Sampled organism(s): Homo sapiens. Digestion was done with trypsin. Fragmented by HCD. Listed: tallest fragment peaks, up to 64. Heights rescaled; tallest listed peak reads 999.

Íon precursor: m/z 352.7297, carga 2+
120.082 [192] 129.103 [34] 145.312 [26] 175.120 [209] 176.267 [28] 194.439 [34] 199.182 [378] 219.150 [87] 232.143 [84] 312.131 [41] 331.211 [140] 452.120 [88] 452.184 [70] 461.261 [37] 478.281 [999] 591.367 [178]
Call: IIFVGR [80%] / LIFVGR [15%]
Fragment matches, assuming the first:
  120.082 Imm-F
  175.120 y1
  199.182 a2
  232.143 y2
  331.211 y3
  478.281 y4
  591.367 y5